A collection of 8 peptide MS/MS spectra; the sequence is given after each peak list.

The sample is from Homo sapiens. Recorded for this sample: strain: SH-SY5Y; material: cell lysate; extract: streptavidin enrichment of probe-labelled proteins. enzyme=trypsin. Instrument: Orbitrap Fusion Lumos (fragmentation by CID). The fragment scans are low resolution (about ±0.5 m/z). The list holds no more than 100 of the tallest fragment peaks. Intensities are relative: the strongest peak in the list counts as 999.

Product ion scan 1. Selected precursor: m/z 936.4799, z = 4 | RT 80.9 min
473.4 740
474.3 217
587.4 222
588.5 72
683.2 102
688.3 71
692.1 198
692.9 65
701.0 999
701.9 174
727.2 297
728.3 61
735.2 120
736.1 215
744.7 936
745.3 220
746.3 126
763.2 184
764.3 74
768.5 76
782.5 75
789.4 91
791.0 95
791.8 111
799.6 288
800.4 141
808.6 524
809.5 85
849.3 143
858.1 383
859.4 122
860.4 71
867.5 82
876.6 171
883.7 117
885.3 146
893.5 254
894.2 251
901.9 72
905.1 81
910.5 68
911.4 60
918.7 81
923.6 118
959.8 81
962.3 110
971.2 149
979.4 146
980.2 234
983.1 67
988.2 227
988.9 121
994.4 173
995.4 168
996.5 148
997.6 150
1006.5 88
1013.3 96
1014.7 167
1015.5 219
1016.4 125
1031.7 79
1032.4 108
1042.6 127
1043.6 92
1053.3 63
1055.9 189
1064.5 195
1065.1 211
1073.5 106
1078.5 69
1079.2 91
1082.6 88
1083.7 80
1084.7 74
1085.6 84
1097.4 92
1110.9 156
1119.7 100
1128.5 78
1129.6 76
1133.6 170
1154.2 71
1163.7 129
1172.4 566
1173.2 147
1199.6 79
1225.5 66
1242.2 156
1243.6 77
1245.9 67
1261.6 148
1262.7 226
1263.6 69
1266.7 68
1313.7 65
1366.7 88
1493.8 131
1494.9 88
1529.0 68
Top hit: STPSTSTTPTATQPTSLGQLAVQSPGQSNQTTNPK[+229.1629]
How sure: 0.99
Modifications: a TMT 6/10/11-plex tag on K35
Precursor mass error: +1.2 ppm
Matched intensity: 39%
Backbone bonds with an ion: 14 of 34
Source protein: Pogo transposable element with ZNF domain (POGZ, Q7Z3K3)
Fragment assignments: 473.4 [y2]; 587.4 [y3]; 588.5 [y3+i]; 688.3 [y4]; 701.0 [y11(2+)]; 744.7 [y12(2+)]; 745.3 [b8-H2O]; 746.3 [b8-H2O+i]; 763.2 [b8]; 764.3 [b8+i]; 789.4 [y5]; 808.6 [y13(2+)]; 858.1 [y14(2+)]; 1031.7 [y7]; 1032.4 [b11]; 1042.6 [y18(2+)]; 1064.5 [b22(2+)]; 1128.5 [b23(2+)]; 1133.6 [b12]; 1172.4 [b24(2+)]; 1243.6 [b13-H2O]; 1261.6 [b13]

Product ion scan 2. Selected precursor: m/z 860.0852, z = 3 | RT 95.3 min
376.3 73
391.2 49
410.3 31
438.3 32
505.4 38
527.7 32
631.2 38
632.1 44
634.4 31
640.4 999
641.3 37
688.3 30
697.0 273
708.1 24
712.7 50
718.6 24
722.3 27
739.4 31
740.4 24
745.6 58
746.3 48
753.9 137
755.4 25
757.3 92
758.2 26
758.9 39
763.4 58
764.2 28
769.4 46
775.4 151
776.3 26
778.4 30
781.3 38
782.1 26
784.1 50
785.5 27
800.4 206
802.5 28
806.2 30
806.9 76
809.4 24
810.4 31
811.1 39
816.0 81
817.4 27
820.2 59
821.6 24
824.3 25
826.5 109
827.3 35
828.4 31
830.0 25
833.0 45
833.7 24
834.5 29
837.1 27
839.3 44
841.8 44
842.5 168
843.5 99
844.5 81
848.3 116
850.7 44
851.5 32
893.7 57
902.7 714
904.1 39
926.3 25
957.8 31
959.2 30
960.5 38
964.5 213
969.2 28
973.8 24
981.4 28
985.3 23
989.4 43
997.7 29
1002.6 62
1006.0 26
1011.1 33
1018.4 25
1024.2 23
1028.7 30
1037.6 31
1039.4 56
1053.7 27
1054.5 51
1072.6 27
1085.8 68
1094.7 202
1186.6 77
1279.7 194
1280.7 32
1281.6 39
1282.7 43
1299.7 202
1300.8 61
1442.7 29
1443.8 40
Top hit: SSDTPSSLSPLNLPGAGSEM[+15.9949]EEK[+229.1629]
How sure: 0.99
Modifications: oxidation on M20 and a TMT 6/10/11-plex tag on K23
Precursor mass error: +0.7 ppm
Matched intensity: 48%
Backbone bonds with an ion: 10 of 22
Source protein: Capping protein-inhibiting regulator of actin dynamics (CRACD, Q6ZU35)
Fragment assignments: 376.3 [y1]; 391.2 [b4]; 505.4 [y2]; 634.4 [y3]; 640.4 [y10(2+)]; 697.0 [y11(2+)]; 753.9 [y12(2+) or b16-H2O(2+)]; 775.4 [b8]; 776.3 [b8+i]; 810.4 [y13(2+)]; 902.7 [y15(2+)]; 1002.6 [y17(2+)]; 1072.6 [b11]; 1094.7 [y19(2+)]; 1186.6 [b12]; 1279.7 [y10]; 1280.7 [y10+i]; 1299.7 [b13]; 1300.8 [b13+i]

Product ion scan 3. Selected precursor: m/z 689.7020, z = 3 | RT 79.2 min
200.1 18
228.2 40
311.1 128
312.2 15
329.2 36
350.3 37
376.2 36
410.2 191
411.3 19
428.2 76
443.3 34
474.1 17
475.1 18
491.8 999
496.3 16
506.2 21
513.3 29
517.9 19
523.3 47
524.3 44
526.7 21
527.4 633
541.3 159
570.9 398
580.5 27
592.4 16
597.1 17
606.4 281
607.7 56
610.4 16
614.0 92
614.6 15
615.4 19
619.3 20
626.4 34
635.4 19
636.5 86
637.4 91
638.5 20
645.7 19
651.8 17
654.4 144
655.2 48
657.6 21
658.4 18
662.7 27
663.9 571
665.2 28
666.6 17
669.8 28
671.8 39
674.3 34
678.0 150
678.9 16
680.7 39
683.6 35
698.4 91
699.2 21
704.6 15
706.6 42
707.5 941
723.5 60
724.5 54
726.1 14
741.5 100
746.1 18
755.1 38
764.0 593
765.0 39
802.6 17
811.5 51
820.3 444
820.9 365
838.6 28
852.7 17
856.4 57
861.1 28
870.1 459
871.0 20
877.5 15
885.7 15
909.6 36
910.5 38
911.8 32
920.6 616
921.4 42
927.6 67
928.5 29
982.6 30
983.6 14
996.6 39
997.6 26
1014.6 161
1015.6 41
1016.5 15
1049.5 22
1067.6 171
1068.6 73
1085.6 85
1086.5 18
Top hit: NLTVILSDASAPGEGEHK[+229.1629]
How sure: 0.99
Modifications: a TMT 6/10/11-plex tag on K18
Precursor mass error: -0.3 ppm
Matched intensity: 80%
Backbone bonds with an ion: 11 of 17
Source protein: 5'-3' exoribonuclease 2 (XRN2, Q9H0D6)
Fragment assignments: 228.2 [b2]; 311.1 [b3-H2O]; 329.2 [b3]; 376.2 [y1]; 410.2 [b4-H2O]; 411.3 [b4-H2O+i]; 428.2 [b4]; 491.8 [y7(2+)]; 523.3 [b5-H2O]; 527.4 [y8(2+)]; 541.3 [b5]; 570.9 [y9(2+)]; 606.4 [y10(2+)]; 636.5 [b6-H2O]; 637.4 [b6-NH3]; 638.5 [b6-NH3+i]; 654.4 [b6]; 655.2 [b6+i]; 663.9 [y11(2+)]; 698.4 [y12-H2O(2+)]; 707.5 [y12(2+)]; 723.5 [b7-H2O]; 741.5 [b7]; 764.0 [y13(2+)]; 820.3 [y14(2+)]; 856.4 [b8]; 870.1 [y15(2+)]; 909.6 [b9-H2O]; 910.5 [b9-NH3]; 920.6 [y16(2+)]; 927.6 [b9]; 928.5 [b9+i]; 982.6 [y7]; 983.6 [y7+i]; 996.6 [b10-H2O]; 997.6 [b10-H2O+i]; 1014.6 [b10]; 1015.6 [b10+i]; 1067.6 [b11-H2O]; 1068.6 [b11-H2O+i]; 1085.6 [b11]; 1086.5 [b11+i]

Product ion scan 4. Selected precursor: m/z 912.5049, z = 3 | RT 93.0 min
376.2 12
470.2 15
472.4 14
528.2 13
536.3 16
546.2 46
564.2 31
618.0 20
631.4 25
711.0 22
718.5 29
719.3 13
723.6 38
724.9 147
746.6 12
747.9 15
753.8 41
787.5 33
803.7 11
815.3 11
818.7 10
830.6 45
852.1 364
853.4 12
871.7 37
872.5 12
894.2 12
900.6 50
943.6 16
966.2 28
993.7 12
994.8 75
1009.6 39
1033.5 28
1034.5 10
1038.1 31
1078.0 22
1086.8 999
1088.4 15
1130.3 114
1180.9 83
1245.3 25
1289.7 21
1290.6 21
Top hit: FVETSPSGLDPNASVYQPLK[+229.1629]K[+229.1629]
How sure: 0.99
Modifications: a TMT 6/10/11-plex tag on K20 and a TMT 6/10/11-plex tag on K21
Precursor mass error: -0.7 ppm
Matched intensity: 79%
Backbone bonds with an ion: 8 of 20
Source protein: Macoilin (MACO1, Q8N5G2)
Fragment assignments: 546.2 [b5-H2O]; 564.2 [b5]; 711.0 [y8(2+)]; 724.9 [y16(3+)]; 753.8 [y17(3+)]; 830.6 [y19(3+)]; 852.1 [y11(2+)]; 966.2 [y13(2+)]; 994.8 [y14(2+)]; 1033.5 [b10]; 1034.5 [b10+i]; 1038.1 [y15(2+)]; 1086.8 [y16(2+)]; 1130.3 [y17(2+)]; 1180.9 [y18(2+) or b20(2+)]; 1245.3 [y19(2+)]

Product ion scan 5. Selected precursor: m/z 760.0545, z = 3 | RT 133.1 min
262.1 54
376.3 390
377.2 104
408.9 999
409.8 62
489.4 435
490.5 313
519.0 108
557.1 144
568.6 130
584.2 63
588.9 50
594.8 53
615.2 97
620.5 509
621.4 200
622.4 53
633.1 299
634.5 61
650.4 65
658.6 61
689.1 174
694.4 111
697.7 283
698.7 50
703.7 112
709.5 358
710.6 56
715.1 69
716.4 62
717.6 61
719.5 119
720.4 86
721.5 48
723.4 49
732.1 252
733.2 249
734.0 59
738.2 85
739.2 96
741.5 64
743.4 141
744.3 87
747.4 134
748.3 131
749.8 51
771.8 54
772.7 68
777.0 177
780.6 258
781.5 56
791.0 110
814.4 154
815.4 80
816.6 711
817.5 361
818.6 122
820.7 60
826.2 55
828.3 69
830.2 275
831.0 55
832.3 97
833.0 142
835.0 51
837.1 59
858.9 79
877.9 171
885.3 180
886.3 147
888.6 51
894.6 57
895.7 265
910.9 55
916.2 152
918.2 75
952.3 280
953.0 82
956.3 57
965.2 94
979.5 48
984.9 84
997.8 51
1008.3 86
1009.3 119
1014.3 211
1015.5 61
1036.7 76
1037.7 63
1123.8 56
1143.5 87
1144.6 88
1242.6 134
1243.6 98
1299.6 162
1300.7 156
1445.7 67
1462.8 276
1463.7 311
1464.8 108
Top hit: DVDDGLQAAEEVGYPVMIK[+229.1629]
How sure: 0.99
Modifications: a TMT 6/10/11-plex tag on K19
Precursor mass error: +0.7 ppm
Matched intensity: 57%
Backbone bonds with an ion: 13 of 18
Source protein: Acetyl-CoA carboxylase 1 (ACACA, Q13085)
Fragment assignments: 376.3 [y1]; 377.2 [y1+i]; 408.9 [y5(2+)]; 489.4 [y2]; 519.0 [y7(2+)]; 568.6 [y8(2+)]; 615.2 [b6]; 620.5 [y3]; 621.4 [y3+i]; 633.1 [y9(2+)]; 650.4 [b13(2+)]; 697.7 [y10(2+)]; 719.5 [y4]; 732.1 [b14(2+)]; 743.4 [b7]; 744.3 [b7+i]; 780.6 [b15(2+)]; 814.4 [b8]; 815.4 [b8+i]; 816.6 [y5]; 817.5 [y5+i]; 830.2 [b16(2+)]; 885.3 [b9]; 895.7 [b17(2+)]; 952.3 [b18(2+)]; 1036.7 [y7]; 1037.7 [y7+i]; 1143.5 [b11]; 1242.6 [b12]; 1243.6 [b12+i]; 1299.6 [b13]; 1300.7 [b13+i]; 1462.8 [b14]; 1463.7 [b14+i]

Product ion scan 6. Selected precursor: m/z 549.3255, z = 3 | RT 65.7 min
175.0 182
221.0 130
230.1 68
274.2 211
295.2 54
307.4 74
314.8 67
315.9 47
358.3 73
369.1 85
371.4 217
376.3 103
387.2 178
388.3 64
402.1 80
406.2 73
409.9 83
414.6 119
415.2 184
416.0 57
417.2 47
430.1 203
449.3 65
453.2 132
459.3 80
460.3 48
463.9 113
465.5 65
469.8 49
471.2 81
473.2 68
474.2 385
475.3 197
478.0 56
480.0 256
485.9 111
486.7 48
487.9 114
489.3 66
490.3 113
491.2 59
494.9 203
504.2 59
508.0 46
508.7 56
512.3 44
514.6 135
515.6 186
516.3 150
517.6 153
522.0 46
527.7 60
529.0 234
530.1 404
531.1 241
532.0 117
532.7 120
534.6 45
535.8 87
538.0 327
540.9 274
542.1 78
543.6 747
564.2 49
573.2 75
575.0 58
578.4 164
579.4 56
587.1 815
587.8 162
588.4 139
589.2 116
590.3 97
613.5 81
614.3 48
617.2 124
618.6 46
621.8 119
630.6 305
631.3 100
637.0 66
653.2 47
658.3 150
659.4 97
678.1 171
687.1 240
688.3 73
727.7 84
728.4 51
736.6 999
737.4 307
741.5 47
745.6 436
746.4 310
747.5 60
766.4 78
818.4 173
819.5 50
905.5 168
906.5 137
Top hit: K[+229.1629]LAAQSC[+57.0215]ALSLVR
How sure: 0.85
Also possible: [+229.1629]-KLAAQSC[+57.0215]ALSLVR [0.15]
These differ only in where the modification sits.
Modifications: a TMT 6/10/11-plex tag on K1 and carbamidomethylation on C7
Precursor mass error: -0.1 ppm
Matched intensity: 42%
Backbone bonds with an ion: 10 of 12
Source protein: ATP-dependent RNA helicase A (DHX9, Q08211)
Fragment assignments for the leading candidate: 175.0 [y1]; 274.2 [y2]; 371.4 [b5(2+)]; 387.2 [y3]; 388.3 [y3+i]; 409.9 [y7(2+)]; 415.2 [b6(2+)]; 453.2 [y8(2+)]; 474.2 [y4]; 494.9 [b7(2+)]; 530.1 [b8(2+)]; 543.6 [prec-H2O(3+)]; 587.1 [b9(2+)]; 588.4 [y11(2+)]; 613.5 [b4]; 630.6 [b10(2+)]; 658.3 [y6]; 687.1 [b11(2+)]; 736.6 [b12(2+)]; 741.5 [b5]; 818.4 [y7]; 819.5 [y7+i]; 905.5 [y8]

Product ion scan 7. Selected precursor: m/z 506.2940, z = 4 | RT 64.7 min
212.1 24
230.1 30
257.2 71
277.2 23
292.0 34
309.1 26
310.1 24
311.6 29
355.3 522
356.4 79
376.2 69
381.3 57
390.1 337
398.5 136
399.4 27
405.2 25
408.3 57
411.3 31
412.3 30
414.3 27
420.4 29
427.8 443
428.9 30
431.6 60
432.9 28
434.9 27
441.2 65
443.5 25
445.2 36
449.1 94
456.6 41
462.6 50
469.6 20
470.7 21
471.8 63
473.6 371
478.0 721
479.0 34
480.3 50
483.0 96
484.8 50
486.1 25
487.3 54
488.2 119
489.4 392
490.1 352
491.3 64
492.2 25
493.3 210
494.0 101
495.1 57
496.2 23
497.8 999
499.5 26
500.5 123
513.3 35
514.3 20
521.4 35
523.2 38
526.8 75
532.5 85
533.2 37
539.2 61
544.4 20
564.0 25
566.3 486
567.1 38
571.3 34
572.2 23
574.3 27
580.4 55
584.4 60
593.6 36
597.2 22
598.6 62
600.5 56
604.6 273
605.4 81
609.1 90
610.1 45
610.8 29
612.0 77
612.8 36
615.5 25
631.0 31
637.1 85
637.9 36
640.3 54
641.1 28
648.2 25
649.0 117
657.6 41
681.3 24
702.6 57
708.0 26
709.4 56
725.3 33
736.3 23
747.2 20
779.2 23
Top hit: NPDTQWITK[+229.1629]PVHK[+229.1629]
How sure: 0.99
Modifications: a TMT 6/10/11-plex tag on K9 and a TMT 6/10/11-plex tag on K13
Precursor mass error: +0.2 ppm
Matched intensity: 25%
Backbone bonds with an ion: 9 of 12
Source protein: Large ribosomal subunit protein eL15 (RPL15, P61313)
Fragment assignments: 212.1 [b2]; 355.3 [y4(2+)]; 376.2 [y1]; 390.1 [y6(3+)]; 490.1 [y8(3+)]; 513.3 [y2]; 532.5 [y9(3+)]; 566.3 [y10(3+)]; 604.6 [y11(3+)]; 637.1 [y12(3+)]; 709.4 [y4]

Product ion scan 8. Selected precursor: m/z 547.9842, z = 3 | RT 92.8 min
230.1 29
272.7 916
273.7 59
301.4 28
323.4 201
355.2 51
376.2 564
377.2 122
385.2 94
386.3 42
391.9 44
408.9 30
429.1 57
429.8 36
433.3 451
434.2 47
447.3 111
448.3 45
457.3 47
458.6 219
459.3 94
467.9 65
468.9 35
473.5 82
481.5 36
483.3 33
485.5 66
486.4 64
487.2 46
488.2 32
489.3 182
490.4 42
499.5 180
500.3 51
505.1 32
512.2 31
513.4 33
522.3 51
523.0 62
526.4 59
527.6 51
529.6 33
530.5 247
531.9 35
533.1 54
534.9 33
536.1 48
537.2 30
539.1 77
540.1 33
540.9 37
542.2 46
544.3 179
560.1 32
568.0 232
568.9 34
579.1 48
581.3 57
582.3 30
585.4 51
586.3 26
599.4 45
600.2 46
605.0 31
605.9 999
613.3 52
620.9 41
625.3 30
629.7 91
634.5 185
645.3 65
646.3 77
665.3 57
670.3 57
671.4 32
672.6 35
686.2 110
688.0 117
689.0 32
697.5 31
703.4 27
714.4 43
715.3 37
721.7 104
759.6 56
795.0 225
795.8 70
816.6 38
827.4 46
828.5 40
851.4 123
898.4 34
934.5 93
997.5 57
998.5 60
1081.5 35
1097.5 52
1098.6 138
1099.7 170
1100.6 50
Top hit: DGVLTLANNVTPAK[+229.1629]
How sure: 0.99
Modifications: a TMT 6/10/11-plex tag on K14
Precursor mass error: +0.5 ppm
Matched intensity: 33%
Backbone bonds with an ion: 9 of 13
Source protein: Microtubule-associated protein 4 (MAP4, P27816)
Fragment assignments: 272.7 [y3(2+)]; 323.4 [y4(2+)]; 376.2 [y1]; 377.2 [y1+i]; 385.2 [b4]; 447.3 [y2]; 448.3 [y2+i]; 499.5 [b10(2+)]; 522.3 [y8(2+)]; 544.3 [y3]; 581.3 [b6-H2O]; 599.4 [b6]; 629.7 [y10(2+)]; 645.3 [y4]; 670.3 [b7]; 671.4 [b7+i]; 686.2 [y11(2+)]; 898.4 [b9]; 997.5 [b10]; 1098.6 [b11]